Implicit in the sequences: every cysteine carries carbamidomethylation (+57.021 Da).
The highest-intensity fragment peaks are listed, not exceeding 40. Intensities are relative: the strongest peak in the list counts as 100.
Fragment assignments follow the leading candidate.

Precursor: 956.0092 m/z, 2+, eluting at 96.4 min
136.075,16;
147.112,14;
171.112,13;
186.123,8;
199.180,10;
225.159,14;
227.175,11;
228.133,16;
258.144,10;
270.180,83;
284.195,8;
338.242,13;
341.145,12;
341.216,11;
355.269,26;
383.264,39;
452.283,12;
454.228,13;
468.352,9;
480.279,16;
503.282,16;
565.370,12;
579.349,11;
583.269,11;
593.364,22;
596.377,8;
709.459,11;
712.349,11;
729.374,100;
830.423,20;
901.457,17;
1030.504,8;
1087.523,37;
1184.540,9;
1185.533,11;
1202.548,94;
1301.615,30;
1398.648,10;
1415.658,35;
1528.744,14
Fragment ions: 147.11: y1 +K, 503.28: y4 +NIE, 729.37: y6 +PE, 830.42: y7 +T, 901.46: y8 +A, 1030.50: y9 +E, 1087.52: y10 +G, 1202.55: y11 +N(deam), 1301.62: y12 +V, 1415.66: y13 +N, 1528.74: y14 +L, 171.11: b2 +IG, 270.18: b3 +V, 383.26: b4 +L, 709.46: b7 +LNV, 258.14: y2-18, 712.35: y6-17, 1184.54: y11-18, 1185.53: y11-17, 593.36: b6-17, 355.27: a4, 199.18: LL-28 internal, 227.18: LL internal, 228.13: LN internal, 341.15: PEN internal, 341.22: LLN internal, 454.23: PENI internal, 583.27: PENIE internal
Top hit: IGVLLNVN(deam)GEATPENIEK
Match probability: 99%
Lower-ranked matches: -
PTMs: deamidation on N8
Formula: C83H139N21O30
Calculated mass: 1909.9997 Da
Mass error: +2.2 ppm
Intensity explained: 83%
Cleavages seen: 13 of 17
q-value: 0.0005
Measured neutral mass: 1910.004 Da
Order taken from the database: I1-G2, P13-E14, N15-E17

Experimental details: enzyme=trypsin. Recorded with HCD fragmentation (instrument: Q Exactive Plus).